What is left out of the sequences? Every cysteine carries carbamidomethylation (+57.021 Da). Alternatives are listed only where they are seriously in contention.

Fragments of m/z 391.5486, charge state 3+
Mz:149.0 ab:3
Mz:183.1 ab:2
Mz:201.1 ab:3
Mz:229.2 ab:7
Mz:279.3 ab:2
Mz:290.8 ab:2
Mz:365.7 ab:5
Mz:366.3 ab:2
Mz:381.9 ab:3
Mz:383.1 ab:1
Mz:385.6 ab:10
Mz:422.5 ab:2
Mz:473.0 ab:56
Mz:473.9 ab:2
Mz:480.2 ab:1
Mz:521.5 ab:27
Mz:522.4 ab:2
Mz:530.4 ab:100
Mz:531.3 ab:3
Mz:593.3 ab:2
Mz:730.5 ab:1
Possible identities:
1. IDTLHLDFAK | 0.99
Modified residues: none
Molecular formula: C54H85N13O16
Calculated monoisotopic mass: 1171.6237 Da
Precursor error: +0.2 ppm
Taxon: Magallana gigas
Neutral mass: 1171.624 Da
Order taken from the database: F8-K10
Peak identities: 183.1 -> y3²⁺; 480.2 -> y4; 593.3 -> y5; 730.5 -> y6; 365.7 -> y6²⁺; 422.5 -> y7²⁺; 473.0 -> y8²⁺; 530.4 -> y9²⁺; 229.2 -> b2; 521.5 -> y9-H2O²⁺; 385.6 -> precursor-H2O³⁺

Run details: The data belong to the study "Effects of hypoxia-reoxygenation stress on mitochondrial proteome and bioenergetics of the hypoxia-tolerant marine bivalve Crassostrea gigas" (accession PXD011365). The biological source of the sample is Magallana gigas. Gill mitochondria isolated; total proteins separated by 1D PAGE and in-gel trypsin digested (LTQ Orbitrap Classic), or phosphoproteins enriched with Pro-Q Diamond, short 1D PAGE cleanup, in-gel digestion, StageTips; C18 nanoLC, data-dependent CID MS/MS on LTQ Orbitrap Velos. The sample: material: gill mitochondria; extract: phosphoprotein-enriched mitochondrial proteins. The digest was prepared with trypsin. MS2 resolution: low (0.5 m/z tolerance).